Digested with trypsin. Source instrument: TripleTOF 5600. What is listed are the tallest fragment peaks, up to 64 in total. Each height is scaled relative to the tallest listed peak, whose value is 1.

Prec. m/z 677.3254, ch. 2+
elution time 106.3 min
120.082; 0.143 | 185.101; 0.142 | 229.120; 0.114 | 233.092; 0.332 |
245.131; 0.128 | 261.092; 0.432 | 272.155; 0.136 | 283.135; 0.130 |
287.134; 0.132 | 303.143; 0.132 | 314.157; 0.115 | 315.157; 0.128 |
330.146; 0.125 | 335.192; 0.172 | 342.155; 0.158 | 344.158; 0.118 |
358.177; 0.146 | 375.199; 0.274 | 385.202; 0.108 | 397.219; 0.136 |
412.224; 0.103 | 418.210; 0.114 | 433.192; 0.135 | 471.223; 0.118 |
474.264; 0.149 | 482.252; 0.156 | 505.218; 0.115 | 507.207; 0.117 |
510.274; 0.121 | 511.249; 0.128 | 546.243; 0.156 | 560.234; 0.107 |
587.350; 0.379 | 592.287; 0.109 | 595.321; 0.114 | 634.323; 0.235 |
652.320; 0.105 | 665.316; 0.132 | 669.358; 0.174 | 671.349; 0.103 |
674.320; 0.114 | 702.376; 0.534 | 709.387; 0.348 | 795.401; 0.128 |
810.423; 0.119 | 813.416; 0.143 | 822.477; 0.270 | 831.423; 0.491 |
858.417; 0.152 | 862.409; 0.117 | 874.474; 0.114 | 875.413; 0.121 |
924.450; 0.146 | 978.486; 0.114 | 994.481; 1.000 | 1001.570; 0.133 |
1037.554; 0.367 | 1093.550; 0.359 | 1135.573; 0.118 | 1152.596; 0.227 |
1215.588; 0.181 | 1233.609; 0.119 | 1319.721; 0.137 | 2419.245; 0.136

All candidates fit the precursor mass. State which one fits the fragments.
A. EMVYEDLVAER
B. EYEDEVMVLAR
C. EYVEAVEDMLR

A
Matched b and y ions stand at 8 for A, 0 for B and 0 for C.

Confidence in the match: confident
Peak assignments:
ion	m/z
a(2)	233.09
b(2)	261.09
y(2)-NH3	287.13
y(3)-NH3	358.18
y(3)	375.20
y(4)	474.26
b(4)-H2O	505.22
int VYED	507.21
y(5)	587.35
y(6)	702.38
y(7)-H2O	813.42
y(7)	831.42
y(8)	994.48
y(9)	1093.55